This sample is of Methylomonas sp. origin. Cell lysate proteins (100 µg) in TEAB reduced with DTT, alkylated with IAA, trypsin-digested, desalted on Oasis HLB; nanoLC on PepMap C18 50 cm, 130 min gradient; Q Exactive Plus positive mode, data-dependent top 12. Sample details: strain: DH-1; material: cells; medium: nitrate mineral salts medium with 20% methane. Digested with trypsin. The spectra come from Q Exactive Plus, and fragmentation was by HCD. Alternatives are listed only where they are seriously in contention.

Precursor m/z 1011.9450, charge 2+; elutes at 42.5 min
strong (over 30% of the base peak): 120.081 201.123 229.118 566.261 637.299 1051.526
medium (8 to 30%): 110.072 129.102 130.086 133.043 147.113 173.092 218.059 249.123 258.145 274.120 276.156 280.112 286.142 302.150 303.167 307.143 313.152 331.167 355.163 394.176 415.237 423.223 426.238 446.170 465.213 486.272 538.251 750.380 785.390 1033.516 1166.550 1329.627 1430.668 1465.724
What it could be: {"DLGC[+57.0215]FTYDPGFIATASC[+57.0215]K": 0.90}
Formula: C89H131N21O29S2 | Calculated monoisotopic mass: 2021.8863 Da | Mass error: -5.4 ppm | Share of listed intensity explained: 79% | Protein match: Citrate synthase (gltA, A0AA91DCN5) | Position in protein: 39-56
Matched peaks: 147.113 y1, 307.143 y2, 394.176 y3, 465.213 y4, 566.261 y5, 637.299 y6, 750.380 y7, 1051.526 y10, 1166.550 y11, 1329.627 y12, 1430.668 y13, 229.118 b2, 286.142 b3, 446.170 b4, 129.102 y1-H2O, 130.086 y1-NH3, 1033.516 y10-H2O, 201.123 a2, 258.145 a3, 173.092 int(AT), 218.059 int(GC[+57.0215]), 249.123 int(FT), 302.150 int(PGF), 415.237 int(PGFI), 486.272 int(PGFIA), 120.081 imm. F, 133.043 imm. C(cam)